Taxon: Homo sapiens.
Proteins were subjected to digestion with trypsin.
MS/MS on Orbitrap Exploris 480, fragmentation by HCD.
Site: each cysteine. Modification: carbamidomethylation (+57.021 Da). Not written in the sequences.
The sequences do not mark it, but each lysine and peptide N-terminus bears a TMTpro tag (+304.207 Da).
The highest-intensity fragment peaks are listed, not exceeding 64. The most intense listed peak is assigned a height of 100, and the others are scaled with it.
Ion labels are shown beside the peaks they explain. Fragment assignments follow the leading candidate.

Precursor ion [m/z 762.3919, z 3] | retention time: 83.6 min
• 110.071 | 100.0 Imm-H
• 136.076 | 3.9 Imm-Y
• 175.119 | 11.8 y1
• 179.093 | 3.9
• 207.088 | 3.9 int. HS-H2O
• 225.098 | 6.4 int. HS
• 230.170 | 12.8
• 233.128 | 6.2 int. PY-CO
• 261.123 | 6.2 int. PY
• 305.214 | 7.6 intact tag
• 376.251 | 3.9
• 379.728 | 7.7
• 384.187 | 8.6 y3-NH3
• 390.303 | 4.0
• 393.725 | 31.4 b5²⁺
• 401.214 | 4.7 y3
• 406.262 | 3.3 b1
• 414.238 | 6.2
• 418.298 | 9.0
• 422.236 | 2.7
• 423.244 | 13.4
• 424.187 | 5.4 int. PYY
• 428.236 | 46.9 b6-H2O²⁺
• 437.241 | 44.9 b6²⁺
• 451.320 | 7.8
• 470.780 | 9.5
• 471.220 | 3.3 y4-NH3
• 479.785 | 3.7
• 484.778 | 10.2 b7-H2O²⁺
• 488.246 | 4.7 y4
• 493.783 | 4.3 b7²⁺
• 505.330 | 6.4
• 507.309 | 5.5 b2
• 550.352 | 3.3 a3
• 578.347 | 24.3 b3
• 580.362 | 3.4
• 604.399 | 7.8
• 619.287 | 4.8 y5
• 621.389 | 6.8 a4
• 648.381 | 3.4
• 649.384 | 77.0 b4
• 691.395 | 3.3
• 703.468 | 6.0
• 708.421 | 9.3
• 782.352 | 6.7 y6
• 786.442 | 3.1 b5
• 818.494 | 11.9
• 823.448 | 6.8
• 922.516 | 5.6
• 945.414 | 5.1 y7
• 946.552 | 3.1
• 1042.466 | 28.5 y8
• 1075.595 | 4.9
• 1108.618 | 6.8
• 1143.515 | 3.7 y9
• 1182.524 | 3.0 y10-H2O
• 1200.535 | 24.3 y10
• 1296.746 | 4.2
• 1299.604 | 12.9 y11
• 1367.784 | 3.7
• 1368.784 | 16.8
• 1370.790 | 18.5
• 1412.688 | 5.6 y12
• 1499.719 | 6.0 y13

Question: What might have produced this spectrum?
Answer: TTAAHSLVGTPYYMSPER (99%)

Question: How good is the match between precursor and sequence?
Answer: The m/z should be 762.3900 in theory, so the error is +2.5 ppm.

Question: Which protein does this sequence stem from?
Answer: Serine/threonine-protein kinase Nek6 (NEK6, Q9HC98), residues 201 to 218 (shared; other genes: 1).

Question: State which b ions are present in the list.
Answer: b1, b2, b3, b4, b5, b6 and b7.